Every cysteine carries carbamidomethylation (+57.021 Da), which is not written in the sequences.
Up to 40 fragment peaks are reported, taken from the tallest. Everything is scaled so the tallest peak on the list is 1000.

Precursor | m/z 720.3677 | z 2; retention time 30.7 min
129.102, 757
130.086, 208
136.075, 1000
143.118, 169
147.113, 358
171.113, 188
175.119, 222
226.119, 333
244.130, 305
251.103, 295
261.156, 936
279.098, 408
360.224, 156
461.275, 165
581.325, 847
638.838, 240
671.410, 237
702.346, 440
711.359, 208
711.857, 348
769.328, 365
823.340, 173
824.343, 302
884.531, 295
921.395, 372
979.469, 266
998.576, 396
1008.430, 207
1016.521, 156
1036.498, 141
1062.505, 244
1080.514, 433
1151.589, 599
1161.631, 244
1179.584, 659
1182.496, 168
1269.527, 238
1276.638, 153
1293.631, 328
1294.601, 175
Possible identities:
1) YDYNGRPLTVNK	99%
Calculated monoisotopic mass: 1438.7205 Da
Bonds covered: 9 of 11
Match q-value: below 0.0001
Measured neutral mass: 1438.721 Da
Residues the ladder does not order: G5-R6, P7-L8
Matched peaks: y1 (147.113) | y2 (261.156) | y3 (360.224) | y4 (461.275) | y6 (671.410) | y8 (884.531) | y9 (998.576) | y10 (1161.631) | y10++ (581.325) | y11++ (638.838) | b2 (279.098) | b6 (769.328) | b8 (979.469) | b9 (1080.514) | b10 (1179.584) | b11 (1293.631) | y1-H2O (129.102) | y1-NH3 (130.086) | y2-NH3 (244.130) | b9-H2O (1062.505) | a2 (251.103) | a10 (1151.589) | precursor-H2O++ (711.359) | precursor-NH3++ (711.857) | imm Y (136.075)

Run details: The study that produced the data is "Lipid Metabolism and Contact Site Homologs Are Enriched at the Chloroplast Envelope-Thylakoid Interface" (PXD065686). Sample from Lathyrus oleraceus. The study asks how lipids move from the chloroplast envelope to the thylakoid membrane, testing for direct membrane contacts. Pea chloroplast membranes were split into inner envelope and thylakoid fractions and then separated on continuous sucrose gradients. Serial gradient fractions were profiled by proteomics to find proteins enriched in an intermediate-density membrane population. Sample details: material: chloroplast membrane fraction; extract: sucrose gradient membrane fraction, in-gel tryptic digest. Proteins were cut into peptides with trypsin. The spectra were recorded on Orbitrap Eclipse.